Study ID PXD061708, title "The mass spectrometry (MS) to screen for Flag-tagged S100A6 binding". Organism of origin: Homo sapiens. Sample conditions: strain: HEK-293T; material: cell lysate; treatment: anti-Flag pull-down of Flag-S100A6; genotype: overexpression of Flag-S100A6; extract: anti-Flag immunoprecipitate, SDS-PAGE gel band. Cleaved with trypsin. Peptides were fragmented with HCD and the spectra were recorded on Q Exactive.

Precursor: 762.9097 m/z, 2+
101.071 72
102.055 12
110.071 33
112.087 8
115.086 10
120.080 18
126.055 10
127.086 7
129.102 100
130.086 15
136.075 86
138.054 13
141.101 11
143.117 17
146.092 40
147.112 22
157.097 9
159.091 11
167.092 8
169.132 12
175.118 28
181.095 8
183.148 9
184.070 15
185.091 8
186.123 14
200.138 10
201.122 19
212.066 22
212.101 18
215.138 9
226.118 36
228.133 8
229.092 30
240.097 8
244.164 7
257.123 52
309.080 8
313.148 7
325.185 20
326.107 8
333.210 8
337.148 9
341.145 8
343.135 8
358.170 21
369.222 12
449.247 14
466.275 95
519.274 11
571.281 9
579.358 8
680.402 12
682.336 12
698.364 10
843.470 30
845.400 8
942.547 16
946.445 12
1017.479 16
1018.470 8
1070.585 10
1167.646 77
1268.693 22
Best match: [+57.0215]-AQTPQVYTIPPPR
Conf.: moderate
Precursor neutral mass: 1523.805 Da
Peak assignments:
m/z 175.118: y(1)
m/z 369.222: y(3)
m/z 466.275: y(4)
m/z 579.358: y(5)
m/z 680.402: y(6)
m/z 843.470: y(7)
m/z 942.547: y(8)
m/z 1070.585: y(9)
m/z 1167.646: y(10)
m/z 1268.693: y(11)
m/z 257.123: b(2)
m/z 358.170: b(3)
m/z 682.336: b(6)
m/z 845.400: b(7)
m/z 946.445: b(8)
m/z 449.247: y(4)-NH3
m/z 240.097: b(2)-NH3
m/z 341.145: b(3)-NH3
m/z 101.071: a(1)
m/z 200.138: int. QV-CO
m/z 215.138: int. TI
m/z 226.118: int. PQ
m/z 228.133: int. QV
m/z 325.185: int. PQV
m/z 112.087: immonium R-NH3
m/z 136.075: immonium Y